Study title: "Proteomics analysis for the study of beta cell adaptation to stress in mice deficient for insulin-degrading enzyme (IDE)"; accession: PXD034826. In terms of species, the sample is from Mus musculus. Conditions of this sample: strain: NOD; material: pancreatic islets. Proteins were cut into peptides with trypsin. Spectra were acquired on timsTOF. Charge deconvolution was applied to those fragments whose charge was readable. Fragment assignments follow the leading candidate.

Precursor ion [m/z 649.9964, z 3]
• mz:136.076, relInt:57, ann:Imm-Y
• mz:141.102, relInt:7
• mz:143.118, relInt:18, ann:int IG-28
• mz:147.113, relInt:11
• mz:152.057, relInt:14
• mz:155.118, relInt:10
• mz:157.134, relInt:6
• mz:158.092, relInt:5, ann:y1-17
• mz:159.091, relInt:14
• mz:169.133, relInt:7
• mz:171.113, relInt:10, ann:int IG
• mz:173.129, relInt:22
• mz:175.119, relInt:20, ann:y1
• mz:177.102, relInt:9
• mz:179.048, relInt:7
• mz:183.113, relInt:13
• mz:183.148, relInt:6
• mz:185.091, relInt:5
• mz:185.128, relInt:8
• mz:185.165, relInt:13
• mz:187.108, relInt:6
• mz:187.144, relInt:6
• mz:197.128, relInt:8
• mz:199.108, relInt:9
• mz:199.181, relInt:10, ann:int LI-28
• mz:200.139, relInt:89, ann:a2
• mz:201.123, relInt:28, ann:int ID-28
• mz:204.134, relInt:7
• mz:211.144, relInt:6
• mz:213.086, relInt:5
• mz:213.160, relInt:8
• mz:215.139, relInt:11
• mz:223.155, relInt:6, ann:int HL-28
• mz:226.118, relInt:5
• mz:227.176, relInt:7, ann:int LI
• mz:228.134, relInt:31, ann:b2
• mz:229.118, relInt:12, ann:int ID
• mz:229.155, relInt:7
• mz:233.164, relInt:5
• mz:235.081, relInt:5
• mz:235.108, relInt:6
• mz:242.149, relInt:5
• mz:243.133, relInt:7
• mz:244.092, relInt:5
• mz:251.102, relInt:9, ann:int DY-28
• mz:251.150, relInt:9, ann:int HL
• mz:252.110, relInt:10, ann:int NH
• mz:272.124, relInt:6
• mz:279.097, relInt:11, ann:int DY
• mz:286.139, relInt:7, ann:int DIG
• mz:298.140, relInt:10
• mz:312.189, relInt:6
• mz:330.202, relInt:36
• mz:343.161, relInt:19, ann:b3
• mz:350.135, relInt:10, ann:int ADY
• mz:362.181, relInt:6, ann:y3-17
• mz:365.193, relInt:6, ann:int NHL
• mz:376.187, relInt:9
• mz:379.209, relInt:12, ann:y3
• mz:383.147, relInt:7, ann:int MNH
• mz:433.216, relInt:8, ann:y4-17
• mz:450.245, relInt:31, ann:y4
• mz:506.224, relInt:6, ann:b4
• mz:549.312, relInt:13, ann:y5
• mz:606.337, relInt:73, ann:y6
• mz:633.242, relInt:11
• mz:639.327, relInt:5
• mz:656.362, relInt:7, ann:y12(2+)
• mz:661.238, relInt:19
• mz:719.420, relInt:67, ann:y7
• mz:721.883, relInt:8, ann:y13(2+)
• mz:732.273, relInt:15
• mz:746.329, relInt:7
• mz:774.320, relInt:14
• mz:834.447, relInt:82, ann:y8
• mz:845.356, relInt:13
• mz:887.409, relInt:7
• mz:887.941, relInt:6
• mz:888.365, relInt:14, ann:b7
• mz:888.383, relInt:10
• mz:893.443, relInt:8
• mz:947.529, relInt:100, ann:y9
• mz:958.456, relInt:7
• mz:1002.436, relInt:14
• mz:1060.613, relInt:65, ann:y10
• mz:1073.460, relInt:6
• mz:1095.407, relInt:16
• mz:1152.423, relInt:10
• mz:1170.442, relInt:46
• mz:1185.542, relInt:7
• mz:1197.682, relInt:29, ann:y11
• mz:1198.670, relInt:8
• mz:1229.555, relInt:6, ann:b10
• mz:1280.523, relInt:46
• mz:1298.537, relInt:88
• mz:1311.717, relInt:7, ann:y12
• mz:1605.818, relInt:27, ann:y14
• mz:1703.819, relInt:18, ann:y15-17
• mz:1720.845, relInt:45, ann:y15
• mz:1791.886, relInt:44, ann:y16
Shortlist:
  [Carbamidomethyl]-VADYMNHLIDIGVAGFR - moderate, 80%
Precursor neutral mass: 1946.967 Da